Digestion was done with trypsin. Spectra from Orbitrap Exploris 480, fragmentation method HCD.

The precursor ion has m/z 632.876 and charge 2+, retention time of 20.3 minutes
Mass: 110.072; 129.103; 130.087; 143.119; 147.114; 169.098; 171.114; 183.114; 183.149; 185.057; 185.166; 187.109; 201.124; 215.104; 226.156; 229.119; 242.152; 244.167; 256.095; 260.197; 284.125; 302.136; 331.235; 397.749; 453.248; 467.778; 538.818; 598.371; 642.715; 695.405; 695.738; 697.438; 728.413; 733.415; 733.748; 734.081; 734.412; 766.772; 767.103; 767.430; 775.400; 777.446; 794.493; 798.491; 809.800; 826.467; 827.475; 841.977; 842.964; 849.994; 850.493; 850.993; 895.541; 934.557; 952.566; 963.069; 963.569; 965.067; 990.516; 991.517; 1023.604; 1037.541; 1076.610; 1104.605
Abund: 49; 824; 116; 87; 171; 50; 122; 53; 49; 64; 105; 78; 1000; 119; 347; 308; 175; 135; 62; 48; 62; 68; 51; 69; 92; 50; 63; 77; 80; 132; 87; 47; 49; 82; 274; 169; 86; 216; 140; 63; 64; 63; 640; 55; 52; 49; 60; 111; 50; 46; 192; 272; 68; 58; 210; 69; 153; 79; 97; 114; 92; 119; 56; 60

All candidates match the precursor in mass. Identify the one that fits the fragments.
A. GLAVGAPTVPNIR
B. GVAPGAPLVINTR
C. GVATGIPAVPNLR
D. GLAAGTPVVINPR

D - GLAAGTPVVINPR. The counts of b and y ions that match are 4 for A, 1 for B, 1 for C and 9 for D.

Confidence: 99%
Annotation: 143.119 -> a2; 171.114 -> b2; 242.152 -> b3; 397.749 -> y7(2+); 453.248 -> b6-H2O; 467.778 -> y9-H2O(2+); 538.818 -> y11-H2O(2+); 598.371 -> y5; 697.438 -> y6; 794.493 -> y7; 895.541 -> y8; 934.557 -> y9-H2O; 952.566 -> y9; 1023.604 -> y10